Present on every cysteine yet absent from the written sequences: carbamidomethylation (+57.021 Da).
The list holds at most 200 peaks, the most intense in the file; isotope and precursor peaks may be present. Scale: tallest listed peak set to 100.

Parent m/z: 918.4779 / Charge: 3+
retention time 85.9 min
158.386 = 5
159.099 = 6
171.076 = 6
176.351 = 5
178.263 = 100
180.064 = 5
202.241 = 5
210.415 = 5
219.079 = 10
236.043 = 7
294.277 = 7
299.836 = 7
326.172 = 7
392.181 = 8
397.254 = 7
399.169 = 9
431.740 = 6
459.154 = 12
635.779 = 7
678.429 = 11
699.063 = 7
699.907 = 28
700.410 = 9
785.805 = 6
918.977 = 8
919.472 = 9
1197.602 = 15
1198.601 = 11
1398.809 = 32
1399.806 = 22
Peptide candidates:
* DMETIGFAVYEVPPELVGQPALHLK, probability 60%
* anything else, probability 40%
Neutral mass: 2752.412 Da
Fragment matches: a2 = 219.079, internal EVP = 326.172, internal VYE = 392.181, y3 = 397.254, b4-H2O = 459.154, y6 = 678.429, y13^2 = 699.907, y13^2+i = 700.410, y13 = 1398.809, y13+i = 1399.806

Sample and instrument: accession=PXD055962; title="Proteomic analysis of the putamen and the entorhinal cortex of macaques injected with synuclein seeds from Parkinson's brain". Sample conditions: organism: Papio (baboon). Proteins were subjected to digestion with trypsin. Mass spectrometer: Orbitrap Fusion Lumos. Fragmentation method: HCD.